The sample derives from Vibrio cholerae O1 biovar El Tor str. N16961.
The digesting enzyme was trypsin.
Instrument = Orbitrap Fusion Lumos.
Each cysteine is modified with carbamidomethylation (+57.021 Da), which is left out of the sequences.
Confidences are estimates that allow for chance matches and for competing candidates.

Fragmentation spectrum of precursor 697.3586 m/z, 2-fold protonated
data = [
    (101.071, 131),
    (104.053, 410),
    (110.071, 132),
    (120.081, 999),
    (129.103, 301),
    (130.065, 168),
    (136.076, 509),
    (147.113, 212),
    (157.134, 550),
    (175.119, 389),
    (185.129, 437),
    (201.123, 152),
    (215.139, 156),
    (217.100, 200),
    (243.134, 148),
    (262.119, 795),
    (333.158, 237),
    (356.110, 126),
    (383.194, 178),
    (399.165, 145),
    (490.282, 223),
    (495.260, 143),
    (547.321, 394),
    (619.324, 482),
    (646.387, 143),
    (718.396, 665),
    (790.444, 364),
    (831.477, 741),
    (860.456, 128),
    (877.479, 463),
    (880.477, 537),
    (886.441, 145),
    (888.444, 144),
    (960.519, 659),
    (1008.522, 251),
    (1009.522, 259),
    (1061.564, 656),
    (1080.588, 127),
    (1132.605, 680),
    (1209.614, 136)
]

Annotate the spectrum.
175.119 = y1, 490.282 = y4, 619.324 = y5, 718.396 = y6, 831.477 = y7, 960.519 = y8, 1061.564 = y9, 1132.605 = y10, 262.119 = b2, 333.158 = b3, 215.139 = int EL-CO, 243.134 = int EL, 104.053 = immonium M, 120.081 = immonium F

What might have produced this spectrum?
FNATELVEAMLR (very strong)
Another precursor seems to contribute: IAAEMVDSMMMSGSVSAITR, charge 3, m/z 696.32; its peaks: 185.129 = b2, 547.321 = y5, 646.387 = y6, 790.444 = y8, 877.479 = y9, 1008.522 = y10